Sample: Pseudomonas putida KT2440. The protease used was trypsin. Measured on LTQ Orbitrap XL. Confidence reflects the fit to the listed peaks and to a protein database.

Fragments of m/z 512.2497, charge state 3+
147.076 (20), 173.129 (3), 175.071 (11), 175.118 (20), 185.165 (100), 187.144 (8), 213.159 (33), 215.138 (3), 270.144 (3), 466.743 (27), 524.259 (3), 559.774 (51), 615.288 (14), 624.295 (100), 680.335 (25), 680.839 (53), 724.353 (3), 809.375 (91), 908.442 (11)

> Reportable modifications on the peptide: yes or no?
No.

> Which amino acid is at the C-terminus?
That is arginine (R).

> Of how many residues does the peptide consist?
It contains 13 residues.

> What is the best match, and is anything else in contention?
SSIEADTIEEERR
Estimated confidence: near certain, 99%

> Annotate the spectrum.
624.30 -> y10++; 680.84 -> y11++; 559.77 -> y9++; 466.74 -> y7++; 147.08 -> a2; 175.12 -> y1; 615.29 -> y10-H2O++; 175.07 -> b2; 187.14 -> internal TI-CO; 724.35 -> y12++; 270.14 -> b3-H2O; 215.14 -> internal TI; 524.26 -> y8++

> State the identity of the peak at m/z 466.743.
m/z 466.743 is y7++: the last 7 residues (TIEEERR), charge 2+.

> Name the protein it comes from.
ATP-dependent DNA helicase Rep (rep, Q88CB7), residues 583 to 595.